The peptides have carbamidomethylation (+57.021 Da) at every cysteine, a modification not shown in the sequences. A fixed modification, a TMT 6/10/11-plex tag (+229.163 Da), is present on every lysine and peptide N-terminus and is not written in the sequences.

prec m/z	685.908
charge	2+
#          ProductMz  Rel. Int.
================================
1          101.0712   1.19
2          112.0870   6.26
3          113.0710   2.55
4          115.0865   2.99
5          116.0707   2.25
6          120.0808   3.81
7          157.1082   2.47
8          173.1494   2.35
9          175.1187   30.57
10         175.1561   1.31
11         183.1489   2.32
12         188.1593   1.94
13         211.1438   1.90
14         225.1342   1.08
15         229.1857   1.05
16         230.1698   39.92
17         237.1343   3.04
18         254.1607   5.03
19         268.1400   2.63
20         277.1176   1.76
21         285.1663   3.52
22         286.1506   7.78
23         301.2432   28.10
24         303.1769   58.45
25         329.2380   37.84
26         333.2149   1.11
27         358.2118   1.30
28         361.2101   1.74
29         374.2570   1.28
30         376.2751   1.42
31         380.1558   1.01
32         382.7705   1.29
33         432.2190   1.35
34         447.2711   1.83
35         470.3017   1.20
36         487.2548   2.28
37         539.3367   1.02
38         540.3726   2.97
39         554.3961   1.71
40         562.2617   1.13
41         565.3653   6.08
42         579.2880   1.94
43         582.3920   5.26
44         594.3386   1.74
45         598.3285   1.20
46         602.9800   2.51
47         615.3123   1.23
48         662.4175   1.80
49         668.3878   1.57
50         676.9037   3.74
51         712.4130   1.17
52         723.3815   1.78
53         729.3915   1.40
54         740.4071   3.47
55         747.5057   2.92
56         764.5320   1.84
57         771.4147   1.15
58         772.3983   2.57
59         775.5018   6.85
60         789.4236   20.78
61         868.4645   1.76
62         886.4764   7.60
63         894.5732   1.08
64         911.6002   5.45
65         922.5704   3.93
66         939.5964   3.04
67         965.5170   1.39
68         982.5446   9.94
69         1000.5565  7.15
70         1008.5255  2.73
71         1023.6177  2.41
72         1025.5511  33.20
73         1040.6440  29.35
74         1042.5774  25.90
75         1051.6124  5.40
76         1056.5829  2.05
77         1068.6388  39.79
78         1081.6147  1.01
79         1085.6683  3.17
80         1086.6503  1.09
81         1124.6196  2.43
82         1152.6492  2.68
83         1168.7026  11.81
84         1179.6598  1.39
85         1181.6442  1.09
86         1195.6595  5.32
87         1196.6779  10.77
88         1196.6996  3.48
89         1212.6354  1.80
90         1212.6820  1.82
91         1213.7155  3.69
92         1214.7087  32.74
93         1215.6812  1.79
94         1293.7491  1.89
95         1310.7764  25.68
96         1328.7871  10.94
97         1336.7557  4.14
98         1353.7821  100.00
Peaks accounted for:
- 101.0712: Q immonium
- 112.0870: R-NH3 immonium
- 120.0808: F immonium
- 157.1082: y1-H2O
- 175.1187: y1
- 183.1489: internal-PI-CO
- 211.1438: internal-PI
- 230.1698: tag ion
- 254.1607: internal-PR
- 277.1176: internal-FE
- 285.1663: y2-H2O
- 286.1506: y2-NH3
- 301.2432: a1
- 303.1769: y2
- 329.2380: b1
- 358.2118: internal-PIF
- 432.2190: y3
- 470.3017: b6^2
- 487.2548: internal-PIFE
- 554.3961: a3
- 562.2617: y4-NH3
- 565.3653: b3-NH3
- 579.2880: y4
- 582.3920: b3
- 615.3123: internal-PIFEQ
- 662.4175: b4-NH3
- 676.9037: prec-H2O^2
- 740.4071: internal-PRPIFE
- 771.4147: y6-H2O
- 772.3983: y6-NH3
- 775.5018: b5-NH3
- 789.4236: y6
- 911.6002: a6
- 922.5704: b6-NH3
- 939.5964: b6
- 1025.5511: y8-NH3
- 1040.6440: a7
- 1042.5774: y8
- 1051.6124: b7-NH3
- 1068.6388: b7
- 1168.7026: a8
- 1179.6598: b8-NH3
- 1196.6996: b8
Likeliest peptide: VPRPIFEQR - 0.99
Modifications: only the fixed ones | Formula: C60[13C]4H104N17[15N]O15 | Monoisotopic mass: 1369.8033 Da | Bonds covered: 6 of 8 | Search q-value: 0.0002 | Observed mass: 1369.801 Da | Residues whose order the peaks leave open: P2-R3, P4-I5

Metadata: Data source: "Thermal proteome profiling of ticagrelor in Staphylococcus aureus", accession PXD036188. Material from Staphylococcus aureus was analysed. Experimental condition: tmt mix: ticagrelor doses and temperatures (2D thermal proteome profiling). Protease used: trypsin. Instrument of acquisition: Q Exactive.